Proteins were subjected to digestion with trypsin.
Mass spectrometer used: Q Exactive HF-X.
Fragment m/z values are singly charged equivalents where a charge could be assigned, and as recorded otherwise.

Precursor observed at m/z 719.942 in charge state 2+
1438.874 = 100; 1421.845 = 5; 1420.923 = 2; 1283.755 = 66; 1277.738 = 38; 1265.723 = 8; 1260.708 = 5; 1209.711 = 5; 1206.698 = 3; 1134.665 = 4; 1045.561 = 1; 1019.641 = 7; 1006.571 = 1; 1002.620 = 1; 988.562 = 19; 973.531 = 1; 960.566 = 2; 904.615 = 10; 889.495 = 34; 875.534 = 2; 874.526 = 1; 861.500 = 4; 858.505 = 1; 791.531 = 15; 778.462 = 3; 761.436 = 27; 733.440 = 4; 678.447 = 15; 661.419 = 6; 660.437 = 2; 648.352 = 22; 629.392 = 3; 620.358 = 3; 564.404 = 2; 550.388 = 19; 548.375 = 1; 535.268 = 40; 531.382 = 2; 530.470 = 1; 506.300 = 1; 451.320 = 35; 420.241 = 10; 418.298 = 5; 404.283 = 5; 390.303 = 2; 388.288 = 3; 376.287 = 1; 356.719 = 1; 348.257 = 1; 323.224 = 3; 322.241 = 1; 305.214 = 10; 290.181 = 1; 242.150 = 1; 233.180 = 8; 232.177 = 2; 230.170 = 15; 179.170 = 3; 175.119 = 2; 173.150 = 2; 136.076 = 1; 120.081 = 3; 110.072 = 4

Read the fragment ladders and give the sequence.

Precursor m/z 719.942 at 2+ works out to 1437.869 Da neutral mass.

Starting from water plus a proton (19.018), the y series reads from the C-terminus:
y1 451.320: +432.302 = K(+304.21)
y2 550.388: +99.068 = V
y3 678.447: +128.059 = Q
y4 791.531: +113.084 = L/I
y5 904.615: +113.084 = L/I
y6 1019.641: +115.026 = D
From the last y ion up to MH+: 419.24 = D with the terminal +304.21

From the N-terminus, the b series, with one proton (1.007) as its origin:
b1 420.241: +419.234 = D with the terminal +304.21
b2 535.268: +115.027 = D
b3 648.352: +113.084 = L/I
b4 761.436: +113.084 = L/I
b5 889.495: +128.059 = Q
b6 988.562: +99.067 = V
The whole peptide (MH+ - H2O) lies 432.30 above the last b ion, matching K(+304.21)

The assignment is (tmtpro)-DDILQVK(tmtpro), and calculation gives its mass as 1437.869 Da. These steps cannot tell L from I.

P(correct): 99%
Fragment matches: 242.150 internal-LQ; 305.214 tag ion; 420.241 b1; 451.320 y1; 535.268 b2; 550.388 y2; 620.358 a3; 648.352 b3; 660.437 y3-H2O; 661.419 y3-NH3; 678.447 y3; 733.440 a4; 761.436 b4; 791.531 y4; 861.500 a5; 889.495 b5; 904.615 y5; 960.566 a6; 988.562 b6; 1002.620 y6-NH3; 1019.641 y6; 1438.874 parent